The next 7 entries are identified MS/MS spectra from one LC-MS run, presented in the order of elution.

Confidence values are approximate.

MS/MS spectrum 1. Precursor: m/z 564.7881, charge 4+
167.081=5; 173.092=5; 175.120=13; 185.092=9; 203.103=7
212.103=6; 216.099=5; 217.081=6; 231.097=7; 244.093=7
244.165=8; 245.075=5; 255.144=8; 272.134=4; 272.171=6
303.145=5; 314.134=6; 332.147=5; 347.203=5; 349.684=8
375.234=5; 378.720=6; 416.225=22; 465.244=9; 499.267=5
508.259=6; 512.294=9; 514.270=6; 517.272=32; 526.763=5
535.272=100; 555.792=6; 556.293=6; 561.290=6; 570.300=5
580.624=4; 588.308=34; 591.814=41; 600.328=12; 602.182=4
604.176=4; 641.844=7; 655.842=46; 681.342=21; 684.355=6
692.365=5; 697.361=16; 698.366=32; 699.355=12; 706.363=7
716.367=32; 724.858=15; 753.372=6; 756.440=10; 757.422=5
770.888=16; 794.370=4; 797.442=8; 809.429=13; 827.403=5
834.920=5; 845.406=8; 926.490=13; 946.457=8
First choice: RDRPQSITDLQTEQATGSPR - 0.99
Modifications: none | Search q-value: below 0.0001 | Measured neutral mass: 2255.123 Da
Explained peaks:
167.081=5 int(SP-H2O); 173.092=5 int(AT); 175.120=13 y1; 185.092=9 int(SP); 203.103=7 int(TE-CO)
212.103=6 unknown; 216.099=5 int(QS); 217.081=6 int(TD); 231.097=7 int(TE); 244.093=7 unknown
244.165=8 unknown; 245.075=5 unknown; 255.144=8 y2-NH3; 272.134=4 b2; 272.171=6 y2
303.145=5 unknown; 314.134=6 unknown; 332.147=5 unknown; 347.203=5 unknown; 349.684=8 y7-H2O 2+
375.234=5 unknown; 378.720=6 unknown; 416.225=22 y4; 465.244=9 unknown; 499.267=5 unknown
508.259=6 b4-NH3; 512.294=9 unknown; 514.270=6 unknown; 517.272=32 y5; 526.763=5 b9-NH3 2+
535.272=100 b9 2+; 555.792=6 unknown; 556.293=6 unknown; 561.290=6 unknown; 570.300=5 y6-H2O
580.624=4 b15 3+; 588.308=34 y6; 591.814=41 b10 2+; 600.328=12 unknown; 602.182=4 unknown
604.176=4 unknown; 641.844=7 unknown; 655.842=46 b11 2+; 681.342=21 unknown; 684.355=6 unknown
692.365=5 unknown; 697.361=16 b12-H2O 2+; 698.366=32 unknown; 699.355=12 unknown; 706.363=7 b12 2+
716.367=32 y7; 724.858=15 unknown; 753.372=6 unknown; 756.440=10 unknown; 757.422=5 unknown
770.888=16 b13 2+; 794.370=4 unknown; 797.442=8 unknown; 809.429=13 unknown; 827.403=5 y8-H2O
834.920=5 b14 2+; 845.406=8 y8; 926.490=13 unknown; 946.457=8 y9

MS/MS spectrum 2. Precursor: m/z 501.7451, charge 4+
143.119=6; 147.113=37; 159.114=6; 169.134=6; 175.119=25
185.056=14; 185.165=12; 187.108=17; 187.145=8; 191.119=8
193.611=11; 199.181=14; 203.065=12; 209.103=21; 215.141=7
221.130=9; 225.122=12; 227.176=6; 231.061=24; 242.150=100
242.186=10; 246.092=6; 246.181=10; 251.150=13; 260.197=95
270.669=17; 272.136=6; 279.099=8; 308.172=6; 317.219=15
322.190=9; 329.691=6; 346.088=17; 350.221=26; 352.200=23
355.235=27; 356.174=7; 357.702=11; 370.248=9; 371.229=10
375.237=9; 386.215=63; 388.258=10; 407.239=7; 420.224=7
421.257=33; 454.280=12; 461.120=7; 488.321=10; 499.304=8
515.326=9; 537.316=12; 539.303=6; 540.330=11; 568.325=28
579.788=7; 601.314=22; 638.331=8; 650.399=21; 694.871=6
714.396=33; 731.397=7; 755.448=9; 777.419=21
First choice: VIHAFYDDDDVLM[+15.9949]HAVK - 0.99
Modifications: oxidation on M13 | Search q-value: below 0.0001 | Measured neutral mass: 2002.951 Da
Explained peaks:
143.119=6 unknown; 147.113=37 y1; 159.114=6 y3 2+; 169.134=6 unknown; 175.119=25 unknown
185.056=14 unknown; 185.165=12 a2; 187.108=17 unknown; 187.145=8 unknown; 191.119=8 unknown
193.611=11 unknown; 199.181=14 unknown; 203.065=12 unknown; 209.103=21 unknown; 215.141=7 unknown
221.130=9 unknown; 225.122=12 unknown; 227.176=6 unknown; 231.061=24 unknown; 242.150=100 unknown
242.186=10 unknown; 246.092=6 unknown; 246.181=10 y2; 251.150=13 unknown; 260.197=95 unknown
270.669=17 unknown; 272.136=6 unknown; 279.099=8 unknown; 308.172=6 int(HAV); 317.219=15 y3
322.190=9 int(IHA); 329.691=6 unknown; 346.088=17 int(DDD); 350.221=26 b3; 352.200=23 unknown
355.235=27 unknown; 356.174=7 int(HAF); 357.702=11 y6 2+; 370.248=9 unknown; 371.229=10 unknown
375.237=9 y7-CH4SO 2+; 386.215=63 unknown; 388.258=10 unknown; 407.239=7 y7 2+; 420.224=7 unknown
421.257=33 b4; 454.280=12 y4; 461.120=7 int(DDDD); 488.321=10 unknown; 499.304=8 unknown
515.326=9 unknown; 537.316=12 y5-CH4SO; 539.303=6 unknown; 540.330=11 a5; 568.325=28 b5
579.788=7 y10 2+; 601.314=22 y5; 638.331=8 unknown; 650.399=21 y6-CH4SO; 694.871=6 unknown
714.396=33 y6; 731.397=7 b6; 755.448=9 unknown; 777.419=21 unknown

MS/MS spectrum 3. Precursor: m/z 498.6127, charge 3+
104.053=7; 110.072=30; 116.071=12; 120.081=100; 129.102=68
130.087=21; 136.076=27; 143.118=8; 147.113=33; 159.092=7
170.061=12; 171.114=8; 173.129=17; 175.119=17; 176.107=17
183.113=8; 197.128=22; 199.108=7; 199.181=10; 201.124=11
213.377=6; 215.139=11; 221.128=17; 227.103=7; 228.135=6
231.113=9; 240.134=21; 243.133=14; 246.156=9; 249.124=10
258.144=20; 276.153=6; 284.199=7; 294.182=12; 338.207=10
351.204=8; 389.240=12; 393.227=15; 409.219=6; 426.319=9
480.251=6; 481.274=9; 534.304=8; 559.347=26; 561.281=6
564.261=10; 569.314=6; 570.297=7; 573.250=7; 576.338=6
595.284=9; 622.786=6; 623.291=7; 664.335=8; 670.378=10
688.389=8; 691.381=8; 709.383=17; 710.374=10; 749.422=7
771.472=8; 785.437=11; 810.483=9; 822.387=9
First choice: [-17.0265]-QLLEKNPEGILEK - 0.99
Modifications: cyclisation to pyroglutamate on the N-terminus | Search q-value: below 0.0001 | Measured neutral mass: 1492.816 Da
Explained peaks:
104.053=7 unknown; 110.072=30 unknown; 116.071=12 unknown; 120.081=100 unknown; 129.102=68 y1-H2O
130.087=21 y1-NH3; 136.076=27 unknown; 143.118=8 unknown; 147.113=33 y1; 159.092=7 unknown
170.061=12 unknown; 171.114=8 unknown; 173.129=17 unknown; 175.119=17 unknown; 176.107=17 unknown
183.113=8 unknown; 197.128=22 a2; 199.108=7 unknown; 199.181=10 unknown; 201.124=11 unknown
213.377=6 unknown; 215.139=11 unknown; 221.128=17 unknown; 227.103=7 unknown; 228.135=6 unknown
231.113=9 unknown; 240.134=21 unknown; 243.133=14 unknown; 246.156=9 unknown; 249.124=10 unknown
258.144=20 y2-H2O; 276.153=6 y2; 284.199=7 int(GIL); 294.182=12 unknown; 338.207=10 b3
351.204=8 unknown; 389.240=12 y3; 393.227=15 y7 2+; 409.219=6 unknown; 426.319=9 unknown
480.251=6 unknown; 481.274=9 unknown; 534.304=8 unknown; 559.347=26 y5; 561.281=6 unknown
564.261=10 unknown; 569.314=6 unknown; 570.297=7 y10-NH3 2+; 573.250=7 unknown; 576.338=6 unknown
595.284=9 unknown; 622.786=6 unknown; 623.291=7 unknown; 664.335=8 unknown; 670.378=10 y6-H2O
688.389=8 y6; 691.381=8 b6-H2O; 709.383=17 b6; 710.374=10 unknown; 749.422=7 unknown
771.472=8 unknown; 785.437=11 y7; 810.483=9 unknown; 822.387=9 unknown

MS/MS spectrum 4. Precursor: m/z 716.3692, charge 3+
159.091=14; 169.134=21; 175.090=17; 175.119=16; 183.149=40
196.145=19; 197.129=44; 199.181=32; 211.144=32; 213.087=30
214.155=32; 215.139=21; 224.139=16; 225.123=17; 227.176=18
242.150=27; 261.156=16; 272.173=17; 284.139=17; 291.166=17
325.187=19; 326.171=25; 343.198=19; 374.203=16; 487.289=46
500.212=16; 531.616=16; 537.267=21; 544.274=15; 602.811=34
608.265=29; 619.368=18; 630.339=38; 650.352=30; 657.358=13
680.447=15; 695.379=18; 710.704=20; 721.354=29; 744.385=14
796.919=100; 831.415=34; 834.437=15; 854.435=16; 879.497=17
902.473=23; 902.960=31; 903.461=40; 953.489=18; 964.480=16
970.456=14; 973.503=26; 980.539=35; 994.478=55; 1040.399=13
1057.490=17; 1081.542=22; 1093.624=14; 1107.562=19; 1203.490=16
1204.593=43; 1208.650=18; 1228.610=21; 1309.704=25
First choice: QLTPDPWTDITTKYPVGSK - 0.99
Modifications: none | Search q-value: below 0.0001 | Measured neutral mass: 2146.086 Da
Explained peaks:
159.091=14 immonium W; 169.134=21 unknown; 175.090=17 unknown; 175.119=16 unknown; 183.149=40 unknown
196.145=19 unknown; 197.129=44 unknown; 199.181=32 unknown; 211.144=32 unknown; 213.087=30 unknown
214.155=32 a2; 215.139=21 unknown; 224.139=16 b2-H2O; 225.123=17 b2-NH3; 227.176=18 unknown
242.150=27 b2; 261.156=16 unknown; 272.173=17 unknown; 284.139=17 unknown; 291.166=17 y3
325.187=19 b3-H2O; 326.171=25 b3-NH3; 343.198=19 b3; 374.203=16 unknown; 487.289=46 y5
500.212=16 int(DPWT); 531.616=16 unknown; 537.267=21 b5-H2O; 544.274=15 unknown; 602.811=34 unknown
608.265=29 unknown; 619.368=18 unknown; 630.339=38 unknown; 650.352=30 y6; 657.358=13 unknown
680.447=15 unknown; 695.379=18 unknown; 710.704=20 prec-NH3 3+; 721.354=29 unknown; 744.385=14 unknown
796.919=100 y14 2+; 831.415=34 unknown; 834.437=15 unknown; 854.435=16 y15 2+; 879.497=17 y8
902.473=23 unknown; 902.960=31 y16 2+; 903.461=40 y16 2+ isotope; 953.489=18 y17 2+; 964.480=16 unknown
970.456=14 unknown; 973.503=26 unknown; 980.539=35 y9; 994.478=55 unknown; 1040.399=13 unknown
1057.490=17 unknown; 1081.542=22 unknown; 1093.624=14 y10; 1107.562=19 unknown; 1203.490=16 unknown
1204.593=43 unknown; 1208.650=18 y11; 1228.610=21 unknown; 1309.704=25 y12

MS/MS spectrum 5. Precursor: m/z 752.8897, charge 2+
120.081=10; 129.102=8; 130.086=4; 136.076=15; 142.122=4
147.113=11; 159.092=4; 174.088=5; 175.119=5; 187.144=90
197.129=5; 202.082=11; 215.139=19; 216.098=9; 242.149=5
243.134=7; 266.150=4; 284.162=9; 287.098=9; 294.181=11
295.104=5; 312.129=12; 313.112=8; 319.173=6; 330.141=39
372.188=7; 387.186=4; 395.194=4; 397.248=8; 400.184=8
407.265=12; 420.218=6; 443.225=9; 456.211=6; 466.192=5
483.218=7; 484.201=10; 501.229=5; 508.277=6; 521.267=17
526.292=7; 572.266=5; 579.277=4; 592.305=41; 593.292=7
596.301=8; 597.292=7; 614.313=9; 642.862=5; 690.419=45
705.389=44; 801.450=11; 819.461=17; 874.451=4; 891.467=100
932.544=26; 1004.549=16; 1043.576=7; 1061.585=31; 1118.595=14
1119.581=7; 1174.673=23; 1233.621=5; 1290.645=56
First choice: TIGDNIWLATTSGR - 0.99
Modifications: none | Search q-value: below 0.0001 | Measured neutral mass: 1503.765 Da
Explained peaks:
120.081=10 unknown; 129.102=8 unknown; 130.086=4 unknown; 136.076=15 unknown; 142.122=4 unknown
147.113=11 unknown; 159.092=4 immonium W; 174.088=5 unknown; 175.119=5 y1; 187.144=90 a2
197.129=5 b2-H2O; 202.082=11 unknown; 215.139=19 b2; 216.098=9 unknown; 242.149=5 unknown
243.134=7 unknown; 266.150=4 unknown; 284.162=9 unknown; 287.098=9 int(GDN); 294.181=11 unknown
295.104=5 unknown; 312.129=12 unknown; 313.112=8 unknown; 319.173=6 y3; 330.141=39 unknown
372.188=7 unknown; 387.186=4 b4; 395.194=4 unknown; 397.248=8 unknown; 400.184=8 int(IGDN)
407.265=12 unknown; 420.218=6 y4; 443.225=9 unknown; 456.211=6 unknown; 466.192=5 unknown
483.218=7 b5-H2O; 484.201=10 b5-NH3; 501.229=5 b5; 508.277=6 unknown; 521.267=17 y5
526.292=7 unknown; 572.266=5 unknown; 579.277=4 unknown; 592.305=41 y6; 593.292=7 unknown
596.301=8 b6-H2O; 597.292=7 b6-NH3; 614.313=9 b6; 642.862=5 unknown; 690.419=45 unknown
705.389=44 y7; 801.450=11 unknown; 819.461=17 unknown; 874.451=4 unknown; 891.467=100 y8
932.544=26 unknown; 1004.549=16 y9; 1043.576=7 unknown; 1061.585=31 unknown; 1118.595=14 y10
1119.581=7 unknown; 1174.673=23 unknown; 1233.621=5 y11; 1290.645=56 y12

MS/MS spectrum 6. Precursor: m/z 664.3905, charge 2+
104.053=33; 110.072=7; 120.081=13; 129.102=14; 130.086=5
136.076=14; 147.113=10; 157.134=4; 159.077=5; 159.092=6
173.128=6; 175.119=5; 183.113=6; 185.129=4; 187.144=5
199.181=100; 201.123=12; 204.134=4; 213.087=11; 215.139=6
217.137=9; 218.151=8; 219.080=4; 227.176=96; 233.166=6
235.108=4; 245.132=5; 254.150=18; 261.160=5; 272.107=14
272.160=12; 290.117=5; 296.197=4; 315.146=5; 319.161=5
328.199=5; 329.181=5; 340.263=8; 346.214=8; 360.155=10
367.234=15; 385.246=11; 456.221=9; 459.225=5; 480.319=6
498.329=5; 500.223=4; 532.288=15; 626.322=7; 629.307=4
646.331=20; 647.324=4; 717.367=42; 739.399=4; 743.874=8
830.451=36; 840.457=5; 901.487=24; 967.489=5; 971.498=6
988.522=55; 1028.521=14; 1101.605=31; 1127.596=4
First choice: LLLSALANWQAK - 0.99
Modifications: none | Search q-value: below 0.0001 | Measured neutral mass: 1326.766 Da
Explained peaks:
104.053=33 unknown; 110.072=7 unknown; 120.081=13 unknown; 129.102=14 y1-H2O; 130.086=5 y1-NH3
136.076=14 unknown; 147.113=10 y1; 157.134=4 int(AL-CO); 159.077=5 int(SA); 159.092=6 immonium W
173.128=6 unknown; 175.119=5 unknown; 183.113=6 unknown; 185.129=4 int(AL); 187.144=5 unknown
199.181=100 a2; 201.123=12 y2-NH3; 204.134=4 unknown; 213.087=11 unknown; 215.139=6 unknown
217.137=9 unknown; 218.151=8 y2; 219.080=4 unknown; 227.176=96 b2; 233.166=6 unknown
235.108=4 unknown; 245.132=5 unknown; 254.150=18 int(LSA-H2O); 261.160=5 unknown; 272.107=14 unknown
272.160=12 int(LSA); 290.117=5 unknown; 296.197=4 unknown; 315.146=5 int(WQ); 319.161=5 unknown
328.199=5 y3-H2O; 329.181=5 y3-NH3; 340.263=8 b3; 346.214=8 unknown; 360.155=10 unknown
367.234=15 unknown; 385.246=11 int(LLSA); 456.221=9 unknown; 459.225=5 unknown; 480.319=6 b5-H2O
498.329=5 b5; 500.223=4 int(ANWQ); 532.288=15 y4; 626.322=7 unknown; 629.307=4 y5-NH3
646.331=20 y5; 647.324=4 unknown; 717.367=42 y6; 739.399=4 unknown; 743.874=8 unknown
830.451=36 y7; 840.457=5 unknown; 901.487=24 y8; 967.489=5 unknown; 971.498=6 y9-NH3
988.522=55 y9; 1028.521=14 unknown; 1101.605=31 y10; 1127.596=4 unknown

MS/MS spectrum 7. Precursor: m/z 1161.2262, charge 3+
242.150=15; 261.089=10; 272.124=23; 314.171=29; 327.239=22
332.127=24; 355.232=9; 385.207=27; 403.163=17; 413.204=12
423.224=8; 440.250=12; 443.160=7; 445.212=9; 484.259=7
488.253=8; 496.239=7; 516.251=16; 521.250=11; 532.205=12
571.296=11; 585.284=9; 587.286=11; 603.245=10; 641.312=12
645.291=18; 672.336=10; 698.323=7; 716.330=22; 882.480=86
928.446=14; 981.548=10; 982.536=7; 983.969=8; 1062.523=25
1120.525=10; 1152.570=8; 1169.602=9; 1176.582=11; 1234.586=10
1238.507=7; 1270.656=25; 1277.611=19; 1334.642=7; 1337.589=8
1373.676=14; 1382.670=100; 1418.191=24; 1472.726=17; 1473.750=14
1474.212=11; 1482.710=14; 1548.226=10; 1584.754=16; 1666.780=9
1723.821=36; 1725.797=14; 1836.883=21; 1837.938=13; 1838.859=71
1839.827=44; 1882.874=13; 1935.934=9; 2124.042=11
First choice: LAEAMEAPISDVDGM[+15.9949]VIGGHSDTGMVPLTSHATR - 0.85; LAEAMEAP[+15.9949]ISDVDGMVIGGHSDTGMVPLTSHATR - 0.05
Positional isomers that this scan does not fully resolve.
Modifications: oxidation on M15 | Measured neutral mass: 3480.657 Da
Explained peaks (first sequence):
242.150=15 unknown; 261.089=10 unknown; 272.124=23 int(AEA); 314.171=29 b3; 327.239=22 unknown
332.127=24 int(EAM); 355.232=9 unknown; 385.207=27 b4; 403.163=17 int(AEAM); 413.204=12 int(PISD)
423.224=8 unknown; 440.250=12 unknown; 443.160=7 unknown; 445.212=9 unknown; 484.259=7 y4
488.253=8 a5; 496.239=7 unknown; 516.251=16 b5; 521.250=11 unknown; 532.205=12 unknown
571.296=11 y5; 585.284=9 unknown; 587.286=11 unknown; 603.245=10 unknown; 641.312=12 unknown
645.291=18 b6; 672.336=10 y6; 698.323=7 b7-H2O; 716.330=22 b7; 882.480=86 y8
928.446=14 unknown; 981.548=10 y9; 982.536=7 unknown; 983.969=8 unknown; 1062.523=25 unknown
1120.525=10 unknown; 1152.570=8 y11-NH3; 1169.602=9 y11; 1176.582=11 unknown; 1234.586=10 unknown
1238.507=7 unknown; 1270.656=25 y12; 1277.611=19 unknown; 1334.642=7 unknown; 1337.589=8 unknown
1373.676=14 unknown; 1382.670=100 unknown; 1418.191=24 unknown; 1472.726=17 y14; 1473.750=14 unknown
1474.212=11 unknown; 1482.710=14 unknown; 1548.226=10 unknown; 1584.754=16 y31 2+; 1666.780=9 y16
1723.821=36 y17; 1725.797=14 unknown; 1836.883=21 y18; 1837.938=13 unknown; 1838.859=71 unknown
1839.827=44 unknown; 1882.874=13 unknown; 1935.934=9 y19; 2124.042=11 unknown

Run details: This sample is of Maribacter sp. MAR_2009_72 origin. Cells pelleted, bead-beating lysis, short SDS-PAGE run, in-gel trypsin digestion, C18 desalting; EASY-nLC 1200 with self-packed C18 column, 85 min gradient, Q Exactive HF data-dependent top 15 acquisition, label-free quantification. Conditions of this sample: strain: MAR_2009_72 (DSM 29384); material: cells; medium: HaHa_100V with 0.3 g/L casamino acids; treatment: galactose; dose: 2 g/L; time: harvest at OD600 0.25. Digestion was done with trypsin. Note that the data were acquired on Q Exactive HF with HCD fragmentation.